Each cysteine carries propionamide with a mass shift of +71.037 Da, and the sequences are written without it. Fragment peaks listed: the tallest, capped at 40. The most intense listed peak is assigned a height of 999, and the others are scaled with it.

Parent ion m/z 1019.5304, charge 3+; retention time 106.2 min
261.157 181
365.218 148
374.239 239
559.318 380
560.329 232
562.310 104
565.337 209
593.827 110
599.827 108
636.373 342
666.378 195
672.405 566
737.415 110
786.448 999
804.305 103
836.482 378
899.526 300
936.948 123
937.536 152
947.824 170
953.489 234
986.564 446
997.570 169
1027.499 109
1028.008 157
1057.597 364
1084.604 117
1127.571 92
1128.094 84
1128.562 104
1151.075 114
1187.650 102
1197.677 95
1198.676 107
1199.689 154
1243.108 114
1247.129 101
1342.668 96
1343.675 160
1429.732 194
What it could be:
1. ESVIFIPESFM(ox)PSVSPLAVCIYWINK (prob. 45%)
2. another sequence or form (prob. 55%)
Precursor neutral mass: 3055.569 Da
Interpreted peaks: 261.157 y2; 374.239 y3; 560.329 y4; 786.448 b7; 836.482 y6; 1028.008 y17^2+; 1127.571 y19-NH3^2+
Probably mixed in: TVPPAVTGITFLSGGQSEEEASINLNAINK (3+), giving 565.337 b6; 672.405 y6; 937.536 b10; 986.564 y9

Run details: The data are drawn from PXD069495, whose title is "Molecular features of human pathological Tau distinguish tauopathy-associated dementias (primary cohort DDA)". Taxon: Homo sapiens. Sample conditions: material: cerebral cortex; clinical group: chronic traumatic encephalopathy; extract: sarkosyl-insoluble fraction. The peptides result from digestion with trypsin. Instrument of acquisition: timsTOF Pro.